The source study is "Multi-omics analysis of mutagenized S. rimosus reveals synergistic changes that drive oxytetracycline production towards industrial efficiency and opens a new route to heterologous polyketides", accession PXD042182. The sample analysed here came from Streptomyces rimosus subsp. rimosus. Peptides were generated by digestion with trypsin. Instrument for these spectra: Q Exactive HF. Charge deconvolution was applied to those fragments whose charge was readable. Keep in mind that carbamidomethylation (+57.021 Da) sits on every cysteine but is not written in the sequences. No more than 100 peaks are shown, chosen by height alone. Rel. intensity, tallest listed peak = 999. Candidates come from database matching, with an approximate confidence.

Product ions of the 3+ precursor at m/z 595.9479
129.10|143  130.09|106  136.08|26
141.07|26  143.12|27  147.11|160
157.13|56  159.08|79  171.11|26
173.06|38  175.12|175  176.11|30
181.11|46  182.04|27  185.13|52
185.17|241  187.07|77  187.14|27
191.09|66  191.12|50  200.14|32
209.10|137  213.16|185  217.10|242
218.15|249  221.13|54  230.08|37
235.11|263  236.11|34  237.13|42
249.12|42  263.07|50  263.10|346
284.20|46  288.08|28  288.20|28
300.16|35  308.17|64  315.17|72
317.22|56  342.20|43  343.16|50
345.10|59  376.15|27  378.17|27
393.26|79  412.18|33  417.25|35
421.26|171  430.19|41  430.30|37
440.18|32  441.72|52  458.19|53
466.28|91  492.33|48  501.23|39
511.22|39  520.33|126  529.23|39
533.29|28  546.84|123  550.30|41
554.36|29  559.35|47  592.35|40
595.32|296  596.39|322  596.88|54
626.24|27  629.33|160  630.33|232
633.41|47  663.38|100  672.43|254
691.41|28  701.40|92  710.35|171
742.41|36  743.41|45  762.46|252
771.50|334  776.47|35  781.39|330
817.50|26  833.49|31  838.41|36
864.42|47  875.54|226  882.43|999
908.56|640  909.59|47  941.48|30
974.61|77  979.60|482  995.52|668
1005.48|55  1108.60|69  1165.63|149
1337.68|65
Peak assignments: 175.12 -> y1 +R; 466.28 -> y3 +YK; 710.35 -> y5 +DE; 781.39 -> y6 +A; 882.43 -> y7 +T; 441.72 -> y7^2; 995.52 -> y8 +I; 1108.60 -> y9 +L; 1165.63 -> y10 +G; 1337.68 -> y12 +GD; 263.10 -> b2 +FD; 864.42 -> y7-18; 235.11 -> a2; 230.08 -> int(GDG); 284.20 -> int(GLI); 288.08 -> int(DGD); 343.16 -> int(GDGL); 345.10 -> int(DGDG); 136.08 -> Y immonium; 236.11 -> a2 13C
Likeliest peptide: FDADGDGLITADEYKR
Confidence: 99%
Modified residues: none
Elemental formula: C77H116N20O29
Calculated mass: 1784.8217 Da
Explained intensity: 32%
Backbone bonds with an ion: 10 of 15
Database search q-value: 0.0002
Protein: EF hand (SRIMR7_05225, A0ABY3YUA1)
Location: 14-29